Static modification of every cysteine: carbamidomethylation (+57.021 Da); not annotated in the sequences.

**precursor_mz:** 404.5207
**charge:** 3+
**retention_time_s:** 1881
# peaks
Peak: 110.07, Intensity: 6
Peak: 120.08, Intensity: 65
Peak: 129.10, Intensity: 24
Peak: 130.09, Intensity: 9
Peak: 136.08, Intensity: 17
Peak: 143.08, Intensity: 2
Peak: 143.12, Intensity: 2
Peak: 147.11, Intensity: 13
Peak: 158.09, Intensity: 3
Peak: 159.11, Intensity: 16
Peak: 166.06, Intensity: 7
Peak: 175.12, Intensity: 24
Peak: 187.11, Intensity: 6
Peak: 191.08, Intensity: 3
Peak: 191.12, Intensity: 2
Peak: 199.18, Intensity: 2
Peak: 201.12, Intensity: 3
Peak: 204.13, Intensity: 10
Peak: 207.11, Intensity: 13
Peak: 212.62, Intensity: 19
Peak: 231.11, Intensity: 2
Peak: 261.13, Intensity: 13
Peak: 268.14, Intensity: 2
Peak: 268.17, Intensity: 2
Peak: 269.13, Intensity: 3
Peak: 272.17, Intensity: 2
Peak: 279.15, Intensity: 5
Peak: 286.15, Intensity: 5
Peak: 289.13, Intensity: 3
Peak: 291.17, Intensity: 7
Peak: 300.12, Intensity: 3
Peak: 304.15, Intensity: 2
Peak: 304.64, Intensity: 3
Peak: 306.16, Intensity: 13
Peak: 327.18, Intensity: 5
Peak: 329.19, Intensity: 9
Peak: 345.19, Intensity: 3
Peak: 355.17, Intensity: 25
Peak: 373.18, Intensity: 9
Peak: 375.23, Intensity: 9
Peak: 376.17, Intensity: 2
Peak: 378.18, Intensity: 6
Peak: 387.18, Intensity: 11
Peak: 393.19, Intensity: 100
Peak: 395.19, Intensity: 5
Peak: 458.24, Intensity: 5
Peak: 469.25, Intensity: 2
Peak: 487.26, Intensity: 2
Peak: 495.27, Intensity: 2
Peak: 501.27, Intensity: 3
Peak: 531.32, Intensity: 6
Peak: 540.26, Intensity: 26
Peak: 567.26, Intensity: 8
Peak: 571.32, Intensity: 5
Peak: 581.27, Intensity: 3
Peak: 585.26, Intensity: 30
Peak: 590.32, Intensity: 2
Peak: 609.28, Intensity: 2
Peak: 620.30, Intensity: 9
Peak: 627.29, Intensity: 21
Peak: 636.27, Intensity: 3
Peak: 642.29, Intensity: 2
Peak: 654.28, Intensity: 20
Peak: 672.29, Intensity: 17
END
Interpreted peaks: immonium F 120.08 | y1-17 158.09 | y1 175.12 | b2-18 268.14 | b2-17 269.13 | b2 286.15 | y2-17 289.13 | int SPD 300.12 | y2 306.16 | a3 345.19 | b3-18 355.17 | b3 373.18 | y3-17 376.17 | y3 393.19 | y4 540.26 | b5-18 567.26 | b5 585.26 | y5-18 609.28 | y5 627.29 | b6-18 654.28 | b6 672.29
Best match: ERSPDSFSMR
Conf.: 99%
Runners-up: none
PTMs: none | Elemental formula: C49H78N16O18S | Theoretical neutral mass: 1210.5401 Da | Matched intensity: 58% | Cleavages seen: 7 of 9 | Neutral mass: 1210.540 Da | Order not fixed by the main ion series: E1-R2, P4-D5

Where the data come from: Material from Homo sapiens was analysed. The digest was prepared with trypsin. Fragmentation | HCD.